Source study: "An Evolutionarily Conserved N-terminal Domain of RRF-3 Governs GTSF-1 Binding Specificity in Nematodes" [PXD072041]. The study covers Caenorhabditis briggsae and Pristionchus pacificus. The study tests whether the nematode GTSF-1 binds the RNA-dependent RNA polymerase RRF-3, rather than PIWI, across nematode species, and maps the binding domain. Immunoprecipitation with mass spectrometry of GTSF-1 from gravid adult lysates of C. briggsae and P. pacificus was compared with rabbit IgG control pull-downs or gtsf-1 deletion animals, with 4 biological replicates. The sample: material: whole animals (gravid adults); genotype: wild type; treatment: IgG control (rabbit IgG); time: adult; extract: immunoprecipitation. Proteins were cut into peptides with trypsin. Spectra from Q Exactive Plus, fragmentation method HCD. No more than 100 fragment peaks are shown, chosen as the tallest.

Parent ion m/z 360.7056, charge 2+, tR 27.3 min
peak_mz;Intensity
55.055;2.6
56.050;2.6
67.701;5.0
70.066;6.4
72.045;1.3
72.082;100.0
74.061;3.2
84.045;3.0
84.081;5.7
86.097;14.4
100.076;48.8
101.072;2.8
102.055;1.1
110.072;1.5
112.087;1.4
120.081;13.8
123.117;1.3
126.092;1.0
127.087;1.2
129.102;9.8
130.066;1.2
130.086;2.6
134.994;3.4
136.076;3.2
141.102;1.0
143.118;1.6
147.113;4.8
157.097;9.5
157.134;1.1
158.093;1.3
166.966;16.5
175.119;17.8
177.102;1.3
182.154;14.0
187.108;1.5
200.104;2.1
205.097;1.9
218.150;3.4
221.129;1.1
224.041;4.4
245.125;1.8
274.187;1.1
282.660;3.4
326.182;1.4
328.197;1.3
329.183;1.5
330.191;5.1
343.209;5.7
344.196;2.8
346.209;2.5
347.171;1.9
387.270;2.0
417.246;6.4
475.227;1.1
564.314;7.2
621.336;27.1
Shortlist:
1. VGFAQAK - 99%
PTMs: none | Chemical formula: C33H53N9O9 | Calculated mass: 719.3966 Da | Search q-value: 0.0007 | Measured neutral mass: 719.397 Da
Fragment annotation: y1 = 147.113, y2 = 218.150, y3 = 346.209, y4 = 417.246, y5 = 564.314, y5^2 = 282.660, y6 = 621.336, b2 = 157.097, y1-17 = 130.086, y3-18 = 328.197, y3-17 = 329.183, a2 = 129.102, GF-28 internal = 177.102, AQ internal = 200.104, GF internal = 205.097, FAQ internal = 347.171, immonium V = 72.082, immonium Q-17 = 84.045, immonium K-17 = 84.081, immonium Q = 101.072, immonium F = 120.081